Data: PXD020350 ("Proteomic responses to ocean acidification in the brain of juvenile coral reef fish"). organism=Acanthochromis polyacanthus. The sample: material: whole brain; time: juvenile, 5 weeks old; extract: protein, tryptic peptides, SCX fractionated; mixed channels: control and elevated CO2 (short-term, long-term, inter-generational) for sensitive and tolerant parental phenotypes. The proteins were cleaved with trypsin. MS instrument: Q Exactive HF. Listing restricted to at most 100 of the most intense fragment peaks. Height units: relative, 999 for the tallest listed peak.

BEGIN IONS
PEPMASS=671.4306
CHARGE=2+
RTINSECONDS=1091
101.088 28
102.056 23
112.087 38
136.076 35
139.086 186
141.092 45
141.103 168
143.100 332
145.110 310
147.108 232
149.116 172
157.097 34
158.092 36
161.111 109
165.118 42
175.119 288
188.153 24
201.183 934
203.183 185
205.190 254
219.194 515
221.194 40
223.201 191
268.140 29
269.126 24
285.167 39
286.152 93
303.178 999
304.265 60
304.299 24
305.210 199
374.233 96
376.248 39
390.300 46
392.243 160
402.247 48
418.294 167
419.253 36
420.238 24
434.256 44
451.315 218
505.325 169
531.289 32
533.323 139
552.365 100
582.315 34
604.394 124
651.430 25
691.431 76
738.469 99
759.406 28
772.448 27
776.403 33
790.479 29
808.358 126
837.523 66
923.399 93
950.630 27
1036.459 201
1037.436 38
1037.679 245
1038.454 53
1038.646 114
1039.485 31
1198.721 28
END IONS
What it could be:
#1 (itraq8)-SLVSVTK(itraq8)	0.90
Modifications: an iTRAQ 8-plex tag on the N-terminus and an iTRAQ 8-plex tag on K7; Elemental formula: C46[13C]14H108N14[15N]2O17; Calculated monoisotopic mass: 1340.8489 Da; Mass error: -1.7 ppm; Intensity explained: 15%; Bond coverage: 6 of 6; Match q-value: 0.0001; Protein: Heat shock protein 90, alpha (cytosolic), class B member 1 (A0A3Q1F6G4); Species: Acanthochromis polyacanthus; Neutral mass: 1340.847 Da; Residues whose order the peaks leave open: none
Fragment annotation:
305.210  tag ion
392.243  b1
451.315  y1
505.325  b2
552.365  y2
604.394  b3
651.430  y3
691.431  b4
738.469  y4
837.523  y5
950.630  y6